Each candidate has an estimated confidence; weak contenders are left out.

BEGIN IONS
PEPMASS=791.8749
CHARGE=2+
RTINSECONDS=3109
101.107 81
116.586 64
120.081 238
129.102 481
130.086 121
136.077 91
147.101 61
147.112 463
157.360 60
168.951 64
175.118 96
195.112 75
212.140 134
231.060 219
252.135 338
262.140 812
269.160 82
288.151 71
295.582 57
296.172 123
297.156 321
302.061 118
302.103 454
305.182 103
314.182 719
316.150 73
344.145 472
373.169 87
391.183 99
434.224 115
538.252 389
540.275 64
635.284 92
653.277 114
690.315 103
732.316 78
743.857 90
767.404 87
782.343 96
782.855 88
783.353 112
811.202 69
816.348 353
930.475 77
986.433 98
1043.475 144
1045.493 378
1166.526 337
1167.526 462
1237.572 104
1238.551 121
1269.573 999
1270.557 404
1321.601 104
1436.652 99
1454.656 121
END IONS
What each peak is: [(147.112, "y1 +K"), (262.140, "y2 +D"), (391.183, "y3 +E"), (538.252, "y4 +F"), (653.277, "y5 +D"), (816.348, "y6 +Y"), (986.433, "y8 +AV"), (1043.475, "y9 +G"), (1269.573, "y11 +PE"), (635.284, "y11++"), (1454.656, "y13 +GQ"), (314.182, "b3 +KGQ"), (540.275, "b5 +PE"), (767.404, "b8 +GAV"), (930.475, "b9 +Y"), (1045.493, "b10 +D"), (1321.601, "b12 +FE"), (1436.652, "b13 +D"), (129.102, "y1-H2O"), (130.086, "y1-NH3"), (373.169, "y3-H2O"), (690.315, "y12-H2O++"), (296.172, "b3-H2O"), (297.156, "b3-NH3"), (101.107, "a1"), (782.855, "precursor-H2O++"), (783.353, "precursor-NH3++"), (120.081, "immonium F"), (136.077, "immonium Y")]
Best match: KGQPEGAVYDFEDK (0.99)
Modifications: none
Theoretical neutral mass: 1581.7311 Da
Share of listed intensity explained: 62%
Order not shown by the fragments: G2-Q3, P4-E5, A7-V8

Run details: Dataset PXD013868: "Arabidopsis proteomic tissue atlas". This one is from Arabidopsis thaliana. Sample conditions: strain: Columbia-0; genotype: wild type. The peptides come from proteins digested with trypsin. Setup: Q Exactive HF, HCD.